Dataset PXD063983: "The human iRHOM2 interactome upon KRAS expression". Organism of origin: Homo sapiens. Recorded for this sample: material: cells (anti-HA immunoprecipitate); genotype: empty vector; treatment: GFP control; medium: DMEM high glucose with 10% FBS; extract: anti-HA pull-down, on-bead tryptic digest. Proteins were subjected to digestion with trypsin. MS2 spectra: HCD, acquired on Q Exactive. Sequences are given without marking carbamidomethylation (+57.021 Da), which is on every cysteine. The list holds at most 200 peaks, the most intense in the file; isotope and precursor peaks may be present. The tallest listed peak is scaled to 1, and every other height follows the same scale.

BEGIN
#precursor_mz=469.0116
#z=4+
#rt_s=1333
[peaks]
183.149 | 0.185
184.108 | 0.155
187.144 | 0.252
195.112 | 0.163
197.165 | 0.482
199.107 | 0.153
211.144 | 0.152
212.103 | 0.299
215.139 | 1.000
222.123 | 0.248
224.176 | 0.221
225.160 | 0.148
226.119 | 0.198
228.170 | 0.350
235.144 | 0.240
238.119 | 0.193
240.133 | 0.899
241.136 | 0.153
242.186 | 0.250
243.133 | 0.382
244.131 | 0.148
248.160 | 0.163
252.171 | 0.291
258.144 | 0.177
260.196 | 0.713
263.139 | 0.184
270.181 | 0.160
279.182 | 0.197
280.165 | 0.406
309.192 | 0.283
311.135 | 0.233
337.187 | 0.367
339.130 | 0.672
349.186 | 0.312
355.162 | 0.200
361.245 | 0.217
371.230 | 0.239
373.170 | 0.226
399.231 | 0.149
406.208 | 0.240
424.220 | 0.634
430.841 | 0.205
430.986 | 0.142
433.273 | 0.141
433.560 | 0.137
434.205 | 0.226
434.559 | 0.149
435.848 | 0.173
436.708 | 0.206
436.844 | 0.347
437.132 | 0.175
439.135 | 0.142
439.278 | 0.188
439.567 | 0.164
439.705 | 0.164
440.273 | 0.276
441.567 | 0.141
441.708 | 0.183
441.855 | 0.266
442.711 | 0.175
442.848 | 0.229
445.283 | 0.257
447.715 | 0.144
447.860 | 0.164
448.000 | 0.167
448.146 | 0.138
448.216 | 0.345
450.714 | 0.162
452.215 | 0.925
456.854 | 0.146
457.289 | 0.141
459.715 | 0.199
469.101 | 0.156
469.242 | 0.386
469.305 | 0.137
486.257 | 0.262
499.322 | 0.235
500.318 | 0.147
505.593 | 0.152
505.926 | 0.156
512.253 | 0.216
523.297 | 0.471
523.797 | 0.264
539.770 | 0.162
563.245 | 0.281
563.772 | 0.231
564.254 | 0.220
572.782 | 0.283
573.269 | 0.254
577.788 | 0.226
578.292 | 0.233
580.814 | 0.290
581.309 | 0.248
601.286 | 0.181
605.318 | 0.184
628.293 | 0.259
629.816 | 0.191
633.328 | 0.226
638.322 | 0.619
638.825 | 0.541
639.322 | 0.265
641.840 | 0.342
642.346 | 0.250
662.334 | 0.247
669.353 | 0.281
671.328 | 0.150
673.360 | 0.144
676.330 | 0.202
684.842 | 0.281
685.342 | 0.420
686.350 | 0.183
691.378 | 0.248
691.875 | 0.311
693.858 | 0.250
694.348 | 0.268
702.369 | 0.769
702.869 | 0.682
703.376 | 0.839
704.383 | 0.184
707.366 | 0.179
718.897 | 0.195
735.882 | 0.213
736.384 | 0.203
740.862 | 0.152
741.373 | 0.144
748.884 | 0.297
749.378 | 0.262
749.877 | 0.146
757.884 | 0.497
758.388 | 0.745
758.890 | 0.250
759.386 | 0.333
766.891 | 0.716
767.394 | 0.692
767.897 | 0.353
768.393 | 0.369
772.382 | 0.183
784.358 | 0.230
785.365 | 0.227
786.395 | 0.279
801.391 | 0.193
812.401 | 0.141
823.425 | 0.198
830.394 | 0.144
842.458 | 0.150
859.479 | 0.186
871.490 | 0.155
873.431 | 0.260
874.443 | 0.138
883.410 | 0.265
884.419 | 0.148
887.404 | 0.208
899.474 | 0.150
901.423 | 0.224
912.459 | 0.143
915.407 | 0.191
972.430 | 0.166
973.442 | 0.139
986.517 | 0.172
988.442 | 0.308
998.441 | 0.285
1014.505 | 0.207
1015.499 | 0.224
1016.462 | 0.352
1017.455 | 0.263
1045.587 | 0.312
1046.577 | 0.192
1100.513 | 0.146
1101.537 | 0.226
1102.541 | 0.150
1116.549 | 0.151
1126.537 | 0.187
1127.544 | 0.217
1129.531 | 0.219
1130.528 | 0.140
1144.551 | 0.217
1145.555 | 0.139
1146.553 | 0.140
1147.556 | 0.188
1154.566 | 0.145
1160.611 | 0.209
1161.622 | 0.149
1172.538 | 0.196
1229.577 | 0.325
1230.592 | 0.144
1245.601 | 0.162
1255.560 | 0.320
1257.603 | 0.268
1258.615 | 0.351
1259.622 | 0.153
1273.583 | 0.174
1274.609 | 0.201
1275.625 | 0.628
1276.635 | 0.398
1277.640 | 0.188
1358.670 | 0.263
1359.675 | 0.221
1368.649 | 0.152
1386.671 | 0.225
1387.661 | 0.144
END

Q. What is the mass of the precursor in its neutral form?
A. 1872.017 Da, i.e. (m/z − 1.00728) × 4.

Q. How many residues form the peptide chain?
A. 16 residues in total.

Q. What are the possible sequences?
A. {"VKIEKDDSVRPNMTLK": "99%"}

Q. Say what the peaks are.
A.
| m/z | ion |
|---|---|
| 703.376 | y6 |
| 702.369 | y12²⁺ |
| 758.388 | y13-NH3²⁺ |
| 766.891 | y13²⁺ |
| 260.196 | y2 |
| 767.394 | y13²⁺ iso1 |
| 702.869 | y12²⁺ iso1 |
| 1275.625 | y11 |
| 638.322 | y11²⁺ |
| 638.825 | y11²⁺ iso1 |
| 757.884 | y13-H2O²⁺ |
| 523.297 | y9²⁺ |
| 1276.635 | y11 iso1 |
| 768.393 | y13²⁺ iso3 |
| 767.897 | y13²⁺ iso2 |
| 1258.615 | y11-NH3 |
| 228.170 | b2 |
| 759.386 | y13-NH3²⁺ iso2 |
| 1045.587 | y9 |
| 691.875 | b12²⁺ iso1 |
| 580.814 | y10²⁺ |
| 639.322 | y11²⁺ iso2 |
| 523.797 | y9²⁺ iso1 |
| 486.257 | int(IEKD) |
| 758.890 | y13-NH3²⁺ iso1 |
| 242.186 | y2-H2O |
| 693.858 | y12-NH3²⁺ |
| 691.378 | b12²⁺ |
| 406.208 | b7-NH3²⁺ |
| 371.230 | int(KIE) |
| 499.322 | int(KIEK) |
| 373.170 | int(EKD) |
| 361.245 | y3 |
| 1160.611 | y10 |
| 355.162 | int(EKD-H2O) |
| 823.425 | y14²⁺ |
| 629.816 | y11-NH3²⁺ |
| 1277.640 | y11 iso2 |
| 859.479 | y7 |
| 704.383 | y6 iso1 |
| 1259.622 | y11-NH3 iso1 |
| 211.144 | b2-NH3 |
| 842.458 | y7-NH3 |
| 1161.622 | y10 iso1 |